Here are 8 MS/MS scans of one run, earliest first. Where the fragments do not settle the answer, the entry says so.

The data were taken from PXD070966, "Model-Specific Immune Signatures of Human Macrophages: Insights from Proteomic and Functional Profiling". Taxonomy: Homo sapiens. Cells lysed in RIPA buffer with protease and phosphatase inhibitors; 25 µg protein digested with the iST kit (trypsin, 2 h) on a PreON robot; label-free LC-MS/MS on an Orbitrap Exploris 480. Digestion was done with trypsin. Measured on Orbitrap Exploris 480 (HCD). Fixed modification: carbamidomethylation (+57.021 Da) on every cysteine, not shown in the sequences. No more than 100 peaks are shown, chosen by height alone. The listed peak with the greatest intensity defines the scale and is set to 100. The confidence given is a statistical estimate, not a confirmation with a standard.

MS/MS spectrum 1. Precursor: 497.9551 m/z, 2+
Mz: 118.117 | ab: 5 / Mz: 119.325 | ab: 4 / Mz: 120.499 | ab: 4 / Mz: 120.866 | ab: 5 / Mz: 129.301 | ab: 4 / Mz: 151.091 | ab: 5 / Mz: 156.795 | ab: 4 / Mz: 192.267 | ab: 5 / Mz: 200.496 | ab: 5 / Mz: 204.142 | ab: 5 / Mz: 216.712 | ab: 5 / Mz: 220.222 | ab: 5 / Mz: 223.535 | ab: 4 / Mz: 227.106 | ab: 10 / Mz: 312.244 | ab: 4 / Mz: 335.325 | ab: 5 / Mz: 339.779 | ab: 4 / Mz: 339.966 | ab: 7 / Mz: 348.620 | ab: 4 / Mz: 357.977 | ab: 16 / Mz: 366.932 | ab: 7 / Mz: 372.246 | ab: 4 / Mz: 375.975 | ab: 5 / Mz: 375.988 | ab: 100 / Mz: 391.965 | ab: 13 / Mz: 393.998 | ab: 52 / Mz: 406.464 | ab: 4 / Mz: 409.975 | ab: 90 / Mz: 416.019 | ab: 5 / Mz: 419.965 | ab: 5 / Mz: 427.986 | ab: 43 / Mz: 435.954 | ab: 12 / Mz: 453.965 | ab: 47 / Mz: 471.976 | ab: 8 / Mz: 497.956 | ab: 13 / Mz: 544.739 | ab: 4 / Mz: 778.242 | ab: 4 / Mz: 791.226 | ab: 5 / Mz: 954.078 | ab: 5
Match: unassigned
Neutral mass: 993.896 Da

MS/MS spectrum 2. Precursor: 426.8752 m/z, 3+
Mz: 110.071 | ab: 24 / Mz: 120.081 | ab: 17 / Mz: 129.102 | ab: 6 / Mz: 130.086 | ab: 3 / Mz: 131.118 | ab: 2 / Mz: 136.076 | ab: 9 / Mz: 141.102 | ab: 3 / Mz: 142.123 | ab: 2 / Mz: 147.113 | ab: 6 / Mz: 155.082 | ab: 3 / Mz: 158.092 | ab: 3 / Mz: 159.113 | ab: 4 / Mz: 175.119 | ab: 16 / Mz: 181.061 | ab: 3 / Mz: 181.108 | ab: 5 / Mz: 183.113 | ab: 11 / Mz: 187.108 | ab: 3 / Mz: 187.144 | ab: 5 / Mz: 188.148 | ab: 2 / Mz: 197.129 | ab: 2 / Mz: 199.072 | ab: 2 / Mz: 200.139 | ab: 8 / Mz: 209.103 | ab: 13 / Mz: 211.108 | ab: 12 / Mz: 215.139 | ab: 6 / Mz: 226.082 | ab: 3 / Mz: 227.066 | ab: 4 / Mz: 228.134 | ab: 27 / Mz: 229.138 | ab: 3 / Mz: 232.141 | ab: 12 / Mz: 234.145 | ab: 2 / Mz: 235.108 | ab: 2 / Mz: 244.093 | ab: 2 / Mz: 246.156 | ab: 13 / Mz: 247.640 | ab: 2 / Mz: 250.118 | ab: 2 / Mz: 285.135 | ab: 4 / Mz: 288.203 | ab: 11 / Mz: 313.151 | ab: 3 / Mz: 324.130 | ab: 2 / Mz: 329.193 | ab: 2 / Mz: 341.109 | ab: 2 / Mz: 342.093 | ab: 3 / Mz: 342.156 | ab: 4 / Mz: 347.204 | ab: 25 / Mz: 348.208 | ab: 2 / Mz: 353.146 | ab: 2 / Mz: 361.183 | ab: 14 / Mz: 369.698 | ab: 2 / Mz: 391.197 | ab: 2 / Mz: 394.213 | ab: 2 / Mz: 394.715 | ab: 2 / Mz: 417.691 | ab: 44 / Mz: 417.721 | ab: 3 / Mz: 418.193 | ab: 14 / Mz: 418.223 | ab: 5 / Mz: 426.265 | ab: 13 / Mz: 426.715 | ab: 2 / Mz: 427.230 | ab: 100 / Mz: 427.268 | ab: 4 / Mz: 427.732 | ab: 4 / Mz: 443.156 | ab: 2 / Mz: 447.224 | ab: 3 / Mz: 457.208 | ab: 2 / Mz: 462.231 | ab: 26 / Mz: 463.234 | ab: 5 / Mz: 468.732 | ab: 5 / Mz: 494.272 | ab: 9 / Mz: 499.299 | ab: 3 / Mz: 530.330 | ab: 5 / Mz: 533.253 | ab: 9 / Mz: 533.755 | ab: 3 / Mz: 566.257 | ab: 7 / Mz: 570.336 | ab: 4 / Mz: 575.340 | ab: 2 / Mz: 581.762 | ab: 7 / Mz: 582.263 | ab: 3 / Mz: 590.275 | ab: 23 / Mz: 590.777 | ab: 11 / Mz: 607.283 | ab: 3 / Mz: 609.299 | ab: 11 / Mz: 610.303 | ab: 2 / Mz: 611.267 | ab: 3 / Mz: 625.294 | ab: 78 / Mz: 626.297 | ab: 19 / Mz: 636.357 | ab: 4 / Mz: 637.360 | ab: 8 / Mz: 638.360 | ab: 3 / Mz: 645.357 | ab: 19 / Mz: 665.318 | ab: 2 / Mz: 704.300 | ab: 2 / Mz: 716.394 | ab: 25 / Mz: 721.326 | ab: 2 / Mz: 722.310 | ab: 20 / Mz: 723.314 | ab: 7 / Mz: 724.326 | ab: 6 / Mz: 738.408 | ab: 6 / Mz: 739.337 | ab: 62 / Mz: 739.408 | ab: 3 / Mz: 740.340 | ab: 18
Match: no reliable match
Neutral mass: 1277.604 Da
Some peaks fit a peptide that may have been co-isolated: INYTEGR, 2+, precursor 426.71. Ions: y1+ (175.119), b2+ (228.134), y2+ (232.141), y3+ (361.183), b3+ (391.197), y4+ (462.231), y5+ (625.294), y6+ (739.337)

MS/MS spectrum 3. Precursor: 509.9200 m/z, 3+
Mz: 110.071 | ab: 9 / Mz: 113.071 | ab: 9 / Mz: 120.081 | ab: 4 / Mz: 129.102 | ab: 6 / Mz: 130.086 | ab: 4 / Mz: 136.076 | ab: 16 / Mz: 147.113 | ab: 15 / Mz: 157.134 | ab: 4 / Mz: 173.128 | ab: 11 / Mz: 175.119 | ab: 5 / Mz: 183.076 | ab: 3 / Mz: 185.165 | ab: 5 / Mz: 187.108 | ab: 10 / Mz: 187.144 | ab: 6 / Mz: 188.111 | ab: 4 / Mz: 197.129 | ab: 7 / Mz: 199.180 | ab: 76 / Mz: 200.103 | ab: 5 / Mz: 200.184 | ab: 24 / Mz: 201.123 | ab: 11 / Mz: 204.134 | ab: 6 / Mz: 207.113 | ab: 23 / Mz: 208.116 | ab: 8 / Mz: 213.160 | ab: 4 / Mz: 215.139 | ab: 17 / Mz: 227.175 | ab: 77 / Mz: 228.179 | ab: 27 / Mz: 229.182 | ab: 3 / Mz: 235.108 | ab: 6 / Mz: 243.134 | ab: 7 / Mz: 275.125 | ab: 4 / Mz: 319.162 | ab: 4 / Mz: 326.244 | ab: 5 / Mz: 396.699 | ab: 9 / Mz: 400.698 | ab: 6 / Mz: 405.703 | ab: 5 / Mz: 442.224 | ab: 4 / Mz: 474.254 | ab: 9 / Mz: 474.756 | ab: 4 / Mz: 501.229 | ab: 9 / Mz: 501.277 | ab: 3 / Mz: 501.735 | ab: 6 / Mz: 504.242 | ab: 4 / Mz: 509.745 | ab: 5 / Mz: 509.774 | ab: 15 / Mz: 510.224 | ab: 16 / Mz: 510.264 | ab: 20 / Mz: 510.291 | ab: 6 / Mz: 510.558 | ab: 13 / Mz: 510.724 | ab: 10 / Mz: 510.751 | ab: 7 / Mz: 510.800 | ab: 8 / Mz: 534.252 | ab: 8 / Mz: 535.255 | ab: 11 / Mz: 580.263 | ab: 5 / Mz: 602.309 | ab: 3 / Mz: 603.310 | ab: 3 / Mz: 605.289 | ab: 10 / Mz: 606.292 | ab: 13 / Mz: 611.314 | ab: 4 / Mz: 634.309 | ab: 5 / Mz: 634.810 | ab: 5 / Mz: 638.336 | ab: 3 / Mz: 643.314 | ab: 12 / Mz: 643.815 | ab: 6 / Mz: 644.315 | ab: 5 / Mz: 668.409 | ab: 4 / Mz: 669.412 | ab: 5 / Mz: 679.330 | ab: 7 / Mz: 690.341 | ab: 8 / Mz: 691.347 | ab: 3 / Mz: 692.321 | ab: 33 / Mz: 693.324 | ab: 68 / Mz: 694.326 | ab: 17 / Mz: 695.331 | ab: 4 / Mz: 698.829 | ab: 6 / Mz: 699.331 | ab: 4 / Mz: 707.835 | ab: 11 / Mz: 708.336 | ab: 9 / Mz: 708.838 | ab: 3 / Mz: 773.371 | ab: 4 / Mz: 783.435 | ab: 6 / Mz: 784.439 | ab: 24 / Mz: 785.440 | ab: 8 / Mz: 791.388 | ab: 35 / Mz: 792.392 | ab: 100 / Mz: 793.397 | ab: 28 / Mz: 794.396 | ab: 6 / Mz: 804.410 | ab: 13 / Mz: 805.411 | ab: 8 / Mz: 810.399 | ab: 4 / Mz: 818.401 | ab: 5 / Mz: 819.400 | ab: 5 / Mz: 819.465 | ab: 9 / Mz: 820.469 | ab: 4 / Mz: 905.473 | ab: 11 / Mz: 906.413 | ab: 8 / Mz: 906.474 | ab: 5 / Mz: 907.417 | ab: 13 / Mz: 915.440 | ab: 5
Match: LEEQLHNEM[+15.9949]QLK
Estimated probability: 0.50
Close rivals: none of these (0.50)
Neutral mass: 1526.738 Da
Assigned peaks: imm H (110.071), y1-H2O+ (129.102), y1-NH3+ (130.086), y1+ (147.113), a2+ (215.139), b2+ (243.134), precursor-NH3+++ (504.242), y10-CH4SO++ (611.314), y10-H2O++ (634.309), y10-H2O++ iso1 (634.810), y10++ (643.314), y10++ iso1 (643.815), y10++ iso2 (644.315), y11-H2O++ (698.829), y11-H2O++ iso1 (699.331), y11++ (707.835), y11++ iso1 (708.336), y11++ iso2 (708.838), y7+ (915.440)

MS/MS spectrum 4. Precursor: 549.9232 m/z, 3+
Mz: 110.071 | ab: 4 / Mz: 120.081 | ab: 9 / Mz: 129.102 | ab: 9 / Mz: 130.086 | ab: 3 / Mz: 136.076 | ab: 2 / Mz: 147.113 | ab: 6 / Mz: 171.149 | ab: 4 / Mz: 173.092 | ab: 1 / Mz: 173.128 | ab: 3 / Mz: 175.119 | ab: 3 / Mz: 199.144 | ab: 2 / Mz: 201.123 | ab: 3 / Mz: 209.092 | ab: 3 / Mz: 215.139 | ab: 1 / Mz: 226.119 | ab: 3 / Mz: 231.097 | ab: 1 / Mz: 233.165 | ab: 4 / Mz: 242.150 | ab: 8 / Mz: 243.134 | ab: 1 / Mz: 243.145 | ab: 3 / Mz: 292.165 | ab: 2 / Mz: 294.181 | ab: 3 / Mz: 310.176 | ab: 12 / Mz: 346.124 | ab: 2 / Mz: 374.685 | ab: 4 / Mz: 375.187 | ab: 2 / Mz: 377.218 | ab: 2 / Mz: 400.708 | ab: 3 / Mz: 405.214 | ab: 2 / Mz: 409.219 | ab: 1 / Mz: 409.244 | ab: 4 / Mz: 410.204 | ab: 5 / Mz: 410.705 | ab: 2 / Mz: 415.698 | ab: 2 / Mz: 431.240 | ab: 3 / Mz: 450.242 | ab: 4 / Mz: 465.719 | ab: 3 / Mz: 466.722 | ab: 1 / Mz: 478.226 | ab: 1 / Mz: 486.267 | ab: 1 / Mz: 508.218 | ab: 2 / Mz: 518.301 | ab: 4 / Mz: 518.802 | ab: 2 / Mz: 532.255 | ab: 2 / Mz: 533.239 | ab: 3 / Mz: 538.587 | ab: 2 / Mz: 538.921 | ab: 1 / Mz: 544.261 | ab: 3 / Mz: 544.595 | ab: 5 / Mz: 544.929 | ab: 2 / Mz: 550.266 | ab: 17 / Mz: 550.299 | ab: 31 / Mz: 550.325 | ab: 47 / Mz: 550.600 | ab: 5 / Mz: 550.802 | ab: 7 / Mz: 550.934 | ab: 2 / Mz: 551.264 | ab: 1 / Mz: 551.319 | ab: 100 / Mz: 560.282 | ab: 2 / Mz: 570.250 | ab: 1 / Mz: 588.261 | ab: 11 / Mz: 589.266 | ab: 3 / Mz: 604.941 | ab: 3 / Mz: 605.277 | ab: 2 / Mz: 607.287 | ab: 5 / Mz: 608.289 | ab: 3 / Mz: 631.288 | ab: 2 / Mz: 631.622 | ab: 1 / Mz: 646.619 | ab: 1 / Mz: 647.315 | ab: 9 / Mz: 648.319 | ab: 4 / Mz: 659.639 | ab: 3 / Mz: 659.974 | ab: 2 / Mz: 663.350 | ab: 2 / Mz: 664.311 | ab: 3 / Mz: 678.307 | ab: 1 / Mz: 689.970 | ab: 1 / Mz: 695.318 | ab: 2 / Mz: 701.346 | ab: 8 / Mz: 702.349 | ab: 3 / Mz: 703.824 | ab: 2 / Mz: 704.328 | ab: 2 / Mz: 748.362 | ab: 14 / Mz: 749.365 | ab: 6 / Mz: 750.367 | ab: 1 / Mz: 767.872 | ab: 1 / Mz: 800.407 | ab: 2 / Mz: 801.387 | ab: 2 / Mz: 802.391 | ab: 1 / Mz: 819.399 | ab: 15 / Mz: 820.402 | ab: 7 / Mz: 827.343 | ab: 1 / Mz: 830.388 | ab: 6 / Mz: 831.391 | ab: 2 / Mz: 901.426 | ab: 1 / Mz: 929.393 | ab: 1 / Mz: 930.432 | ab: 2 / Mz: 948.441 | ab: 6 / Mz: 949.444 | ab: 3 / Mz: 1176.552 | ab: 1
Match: no peptide assigned
Neutral mass: 1646.748 Da

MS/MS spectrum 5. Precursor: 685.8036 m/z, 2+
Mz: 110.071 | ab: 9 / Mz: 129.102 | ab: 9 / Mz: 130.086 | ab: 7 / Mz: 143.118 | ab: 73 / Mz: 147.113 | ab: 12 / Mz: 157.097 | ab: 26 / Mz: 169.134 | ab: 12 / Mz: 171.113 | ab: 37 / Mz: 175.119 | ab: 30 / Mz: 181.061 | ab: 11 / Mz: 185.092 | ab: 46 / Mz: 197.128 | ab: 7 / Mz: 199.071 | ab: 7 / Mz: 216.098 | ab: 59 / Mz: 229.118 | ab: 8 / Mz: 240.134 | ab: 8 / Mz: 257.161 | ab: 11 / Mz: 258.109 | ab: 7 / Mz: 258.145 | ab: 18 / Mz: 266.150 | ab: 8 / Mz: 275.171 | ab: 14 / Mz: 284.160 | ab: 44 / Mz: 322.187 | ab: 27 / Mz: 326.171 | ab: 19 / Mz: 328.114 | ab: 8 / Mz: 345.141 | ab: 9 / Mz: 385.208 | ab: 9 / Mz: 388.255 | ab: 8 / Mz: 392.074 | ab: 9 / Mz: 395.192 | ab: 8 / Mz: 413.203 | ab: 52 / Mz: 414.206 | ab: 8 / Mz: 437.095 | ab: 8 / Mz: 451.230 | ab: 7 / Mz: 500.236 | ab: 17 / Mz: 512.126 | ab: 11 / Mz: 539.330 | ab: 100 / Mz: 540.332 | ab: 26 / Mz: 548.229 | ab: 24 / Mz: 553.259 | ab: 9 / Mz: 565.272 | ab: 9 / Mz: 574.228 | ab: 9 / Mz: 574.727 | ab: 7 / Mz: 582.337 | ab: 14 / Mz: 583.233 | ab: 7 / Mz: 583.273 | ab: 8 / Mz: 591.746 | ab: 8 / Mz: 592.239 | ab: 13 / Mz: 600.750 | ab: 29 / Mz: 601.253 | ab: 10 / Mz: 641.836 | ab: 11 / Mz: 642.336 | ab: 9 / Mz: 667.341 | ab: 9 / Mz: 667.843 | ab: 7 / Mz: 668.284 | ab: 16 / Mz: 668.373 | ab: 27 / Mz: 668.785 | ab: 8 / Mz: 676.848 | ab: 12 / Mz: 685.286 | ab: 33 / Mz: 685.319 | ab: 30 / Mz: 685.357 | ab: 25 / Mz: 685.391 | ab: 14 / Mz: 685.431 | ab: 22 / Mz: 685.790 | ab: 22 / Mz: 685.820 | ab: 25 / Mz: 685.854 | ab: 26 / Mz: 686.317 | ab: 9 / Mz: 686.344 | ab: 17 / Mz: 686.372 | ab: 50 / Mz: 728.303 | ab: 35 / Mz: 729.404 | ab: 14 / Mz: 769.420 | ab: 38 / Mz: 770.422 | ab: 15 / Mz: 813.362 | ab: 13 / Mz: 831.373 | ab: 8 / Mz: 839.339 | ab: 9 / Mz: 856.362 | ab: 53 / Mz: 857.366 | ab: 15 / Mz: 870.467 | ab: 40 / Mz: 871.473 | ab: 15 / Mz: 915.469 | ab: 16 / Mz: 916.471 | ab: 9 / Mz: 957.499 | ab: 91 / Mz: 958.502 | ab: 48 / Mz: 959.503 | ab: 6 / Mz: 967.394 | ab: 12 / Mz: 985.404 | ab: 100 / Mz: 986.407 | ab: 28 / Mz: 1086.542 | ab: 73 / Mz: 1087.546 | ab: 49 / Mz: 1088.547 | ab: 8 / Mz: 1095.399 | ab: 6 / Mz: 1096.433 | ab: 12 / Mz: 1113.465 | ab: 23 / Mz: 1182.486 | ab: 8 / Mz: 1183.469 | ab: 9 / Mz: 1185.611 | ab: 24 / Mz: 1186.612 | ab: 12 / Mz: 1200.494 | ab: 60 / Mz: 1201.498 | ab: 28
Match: unknown
Neutral mass: 1369.593 Da

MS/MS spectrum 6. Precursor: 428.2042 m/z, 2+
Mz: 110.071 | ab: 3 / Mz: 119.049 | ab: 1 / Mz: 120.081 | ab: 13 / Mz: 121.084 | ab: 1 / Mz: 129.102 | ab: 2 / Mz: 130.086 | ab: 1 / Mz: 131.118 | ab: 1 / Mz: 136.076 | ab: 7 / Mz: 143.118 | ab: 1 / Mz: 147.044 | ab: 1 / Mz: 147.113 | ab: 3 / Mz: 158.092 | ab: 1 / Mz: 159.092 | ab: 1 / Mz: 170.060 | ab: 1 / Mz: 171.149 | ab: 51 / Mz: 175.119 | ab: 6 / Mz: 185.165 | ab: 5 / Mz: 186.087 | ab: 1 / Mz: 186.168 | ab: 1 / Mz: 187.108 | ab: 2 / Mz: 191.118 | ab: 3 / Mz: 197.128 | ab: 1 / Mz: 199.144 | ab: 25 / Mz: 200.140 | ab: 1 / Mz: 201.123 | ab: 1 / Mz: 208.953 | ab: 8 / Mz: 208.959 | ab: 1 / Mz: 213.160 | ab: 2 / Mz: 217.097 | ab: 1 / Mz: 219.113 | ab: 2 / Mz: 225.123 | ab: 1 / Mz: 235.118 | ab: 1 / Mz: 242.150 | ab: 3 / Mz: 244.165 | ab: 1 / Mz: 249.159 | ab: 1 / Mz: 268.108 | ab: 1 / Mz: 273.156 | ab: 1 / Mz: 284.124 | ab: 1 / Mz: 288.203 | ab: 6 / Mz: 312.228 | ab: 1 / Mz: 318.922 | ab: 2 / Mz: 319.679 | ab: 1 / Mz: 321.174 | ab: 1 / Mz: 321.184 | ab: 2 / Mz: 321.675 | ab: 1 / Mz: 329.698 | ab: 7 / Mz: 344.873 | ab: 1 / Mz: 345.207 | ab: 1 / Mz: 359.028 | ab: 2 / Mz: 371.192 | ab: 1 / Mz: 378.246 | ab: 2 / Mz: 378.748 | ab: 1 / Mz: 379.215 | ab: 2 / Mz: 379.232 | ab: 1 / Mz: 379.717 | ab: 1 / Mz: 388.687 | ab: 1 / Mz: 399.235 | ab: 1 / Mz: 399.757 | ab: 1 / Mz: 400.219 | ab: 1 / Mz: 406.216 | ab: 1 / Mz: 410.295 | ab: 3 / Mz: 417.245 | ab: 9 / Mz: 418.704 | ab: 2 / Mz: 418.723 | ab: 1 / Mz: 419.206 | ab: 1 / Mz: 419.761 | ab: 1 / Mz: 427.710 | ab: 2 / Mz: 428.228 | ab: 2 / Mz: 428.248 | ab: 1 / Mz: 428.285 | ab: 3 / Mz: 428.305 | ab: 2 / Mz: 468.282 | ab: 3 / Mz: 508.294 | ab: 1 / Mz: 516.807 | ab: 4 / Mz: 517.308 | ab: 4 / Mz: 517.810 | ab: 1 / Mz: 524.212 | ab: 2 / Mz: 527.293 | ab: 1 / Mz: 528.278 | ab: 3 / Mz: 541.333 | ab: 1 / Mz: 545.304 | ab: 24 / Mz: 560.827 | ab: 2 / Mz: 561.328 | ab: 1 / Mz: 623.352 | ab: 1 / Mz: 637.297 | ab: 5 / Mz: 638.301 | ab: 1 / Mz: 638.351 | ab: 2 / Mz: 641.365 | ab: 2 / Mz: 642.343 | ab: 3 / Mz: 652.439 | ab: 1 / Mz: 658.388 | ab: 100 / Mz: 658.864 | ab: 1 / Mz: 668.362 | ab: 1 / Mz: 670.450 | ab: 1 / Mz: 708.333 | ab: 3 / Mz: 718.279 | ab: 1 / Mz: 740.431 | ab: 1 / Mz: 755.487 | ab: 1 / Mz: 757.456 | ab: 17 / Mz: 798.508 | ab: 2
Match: unknown
Neutral mass: 854.394 Da

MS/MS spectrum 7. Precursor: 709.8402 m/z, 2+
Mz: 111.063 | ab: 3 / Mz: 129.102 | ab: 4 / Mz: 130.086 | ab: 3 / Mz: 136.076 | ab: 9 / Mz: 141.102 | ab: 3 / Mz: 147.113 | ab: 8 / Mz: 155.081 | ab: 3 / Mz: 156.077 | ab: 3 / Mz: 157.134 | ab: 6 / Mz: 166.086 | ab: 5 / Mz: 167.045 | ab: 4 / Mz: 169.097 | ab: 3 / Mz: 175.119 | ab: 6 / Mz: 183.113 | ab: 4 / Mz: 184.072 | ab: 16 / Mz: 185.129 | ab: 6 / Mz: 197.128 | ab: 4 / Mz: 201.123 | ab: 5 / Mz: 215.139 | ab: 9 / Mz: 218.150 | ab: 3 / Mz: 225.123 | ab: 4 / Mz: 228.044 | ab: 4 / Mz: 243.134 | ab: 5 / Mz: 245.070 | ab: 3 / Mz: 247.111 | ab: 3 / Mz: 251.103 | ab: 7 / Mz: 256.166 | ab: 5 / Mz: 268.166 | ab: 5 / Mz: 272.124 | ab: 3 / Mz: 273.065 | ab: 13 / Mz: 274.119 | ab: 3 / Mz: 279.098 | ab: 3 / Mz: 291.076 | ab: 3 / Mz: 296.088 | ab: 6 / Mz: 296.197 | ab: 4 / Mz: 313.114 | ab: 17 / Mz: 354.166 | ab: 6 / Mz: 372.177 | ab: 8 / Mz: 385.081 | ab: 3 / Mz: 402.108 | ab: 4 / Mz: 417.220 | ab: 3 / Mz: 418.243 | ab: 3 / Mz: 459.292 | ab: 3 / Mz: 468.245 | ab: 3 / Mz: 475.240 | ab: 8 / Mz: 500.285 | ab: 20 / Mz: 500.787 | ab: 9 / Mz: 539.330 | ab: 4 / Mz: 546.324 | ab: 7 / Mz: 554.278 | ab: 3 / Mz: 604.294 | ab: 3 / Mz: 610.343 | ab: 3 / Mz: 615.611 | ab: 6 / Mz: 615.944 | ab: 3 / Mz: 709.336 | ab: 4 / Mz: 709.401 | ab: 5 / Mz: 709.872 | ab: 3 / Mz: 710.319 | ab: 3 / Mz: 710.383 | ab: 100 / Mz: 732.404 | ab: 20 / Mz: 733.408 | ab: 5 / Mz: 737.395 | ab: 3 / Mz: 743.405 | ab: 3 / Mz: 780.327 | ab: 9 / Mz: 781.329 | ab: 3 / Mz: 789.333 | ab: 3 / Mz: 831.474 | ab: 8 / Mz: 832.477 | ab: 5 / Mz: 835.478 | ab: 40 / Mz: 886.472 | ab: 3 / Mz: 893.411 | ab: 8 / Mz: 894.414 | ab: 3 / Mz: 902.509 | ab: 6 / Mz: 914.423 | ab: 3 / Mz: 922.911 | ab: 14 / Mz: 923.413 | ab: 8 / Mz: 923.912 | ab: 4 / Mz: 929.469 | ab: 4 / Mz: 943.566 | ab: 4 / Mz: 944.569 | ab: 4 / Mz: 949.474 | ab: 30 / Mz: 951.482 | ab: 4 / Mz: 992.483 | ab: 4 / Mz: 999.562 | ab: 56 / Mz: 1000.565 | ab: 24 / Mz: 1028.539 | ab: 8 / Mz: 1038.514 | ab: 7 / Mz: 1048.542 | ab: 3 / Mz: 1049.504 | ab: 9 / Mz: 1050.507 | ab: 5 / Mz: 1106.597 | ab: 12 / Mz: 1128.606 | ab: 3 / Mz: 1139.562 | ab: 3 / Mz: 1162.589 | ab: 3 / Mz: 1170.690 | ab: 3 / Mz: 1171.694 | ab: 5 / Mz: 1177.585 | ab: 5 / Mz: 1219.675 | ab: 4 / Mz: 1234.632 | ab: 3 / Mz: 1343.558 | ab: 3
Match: no reliable match
Neutral mass: 1417.666 Da

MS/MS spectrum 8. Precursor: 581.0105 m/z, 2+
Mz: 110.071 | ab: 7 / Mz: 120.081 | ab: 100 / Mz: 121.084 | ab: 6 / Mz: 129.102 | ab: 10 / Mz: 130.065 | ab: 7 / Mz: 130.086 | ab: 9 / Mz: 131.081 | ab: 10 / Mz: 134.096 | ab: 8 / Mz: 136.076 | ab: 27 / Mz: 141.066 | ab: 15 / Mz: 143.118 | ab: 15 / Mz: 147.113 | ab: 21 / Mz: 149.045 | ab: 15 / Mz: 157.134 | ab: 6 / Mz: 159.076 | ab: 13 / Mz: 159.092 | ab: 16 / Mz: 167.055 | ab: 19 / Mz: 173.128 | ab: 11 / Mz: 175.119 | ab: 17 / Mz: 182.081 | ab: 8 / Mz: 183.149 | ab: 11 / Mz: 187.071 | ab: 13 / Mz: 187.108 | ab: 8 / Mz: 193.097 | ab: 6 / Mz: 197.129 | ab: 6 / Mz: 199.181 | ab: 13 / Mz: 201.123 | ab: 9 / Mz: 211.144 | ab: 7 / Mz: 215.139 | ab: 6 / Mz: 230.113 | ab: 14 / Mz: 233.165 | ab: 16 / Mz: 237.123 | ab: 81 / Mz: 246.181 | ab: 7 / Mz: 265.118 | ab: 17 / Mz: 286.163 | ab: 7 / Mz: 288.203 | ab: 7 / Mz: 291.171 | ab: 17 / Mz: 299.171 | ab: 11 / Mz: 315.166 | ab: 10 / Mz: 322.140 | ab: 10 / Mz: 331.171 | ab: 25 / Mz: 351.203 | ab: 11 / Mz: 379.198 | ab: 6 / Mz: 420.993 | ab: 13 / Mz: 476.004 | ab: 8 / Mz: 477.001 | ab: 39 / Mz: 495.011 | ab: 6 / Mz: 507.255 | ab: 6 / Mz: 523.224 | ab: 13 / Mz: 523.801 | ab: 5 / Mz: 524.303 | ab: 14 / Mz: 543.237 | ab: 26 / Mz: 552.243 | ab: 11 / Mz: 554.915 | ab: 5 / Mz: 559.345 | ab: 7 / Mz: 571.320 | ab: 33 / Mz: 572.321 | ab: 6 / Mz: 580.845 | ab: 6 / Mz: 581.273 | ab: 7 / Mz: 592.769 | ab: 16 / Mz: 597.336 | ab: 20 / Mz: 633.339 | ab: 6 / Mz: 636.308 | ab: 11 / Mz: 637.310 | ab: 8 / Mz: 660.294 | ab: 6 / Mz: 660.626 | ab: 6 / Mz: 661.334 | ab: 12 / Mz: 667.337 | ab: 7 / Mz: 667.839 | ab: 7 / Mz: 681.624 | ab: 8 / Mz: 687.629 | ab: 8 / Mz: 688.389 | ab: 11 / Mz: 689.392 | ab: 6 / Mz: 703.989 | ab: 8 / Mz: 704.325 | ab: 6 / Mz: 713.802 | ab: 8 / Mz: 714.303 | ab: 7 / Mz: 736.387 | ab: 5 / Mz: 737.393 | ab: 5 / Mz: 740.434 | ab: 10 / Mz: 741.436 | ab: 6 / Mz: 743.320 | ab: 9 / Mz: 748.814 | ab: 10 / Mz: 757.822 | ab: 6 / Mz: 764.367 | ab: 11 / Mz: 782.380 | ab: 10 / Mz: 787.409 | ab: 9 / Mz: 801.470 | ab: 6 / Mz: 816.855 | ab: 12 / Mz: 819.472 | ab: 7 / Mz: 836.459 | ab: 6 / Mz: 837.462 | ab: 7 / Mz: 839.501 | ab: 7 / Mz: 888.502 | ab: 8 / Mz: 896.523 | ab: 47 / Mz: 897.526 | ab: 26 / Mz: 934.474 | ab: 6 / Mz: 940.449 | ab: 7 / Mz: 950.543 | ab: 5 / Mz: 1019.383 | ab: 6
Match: no reliable match
Neutral mass: 1160.006 Da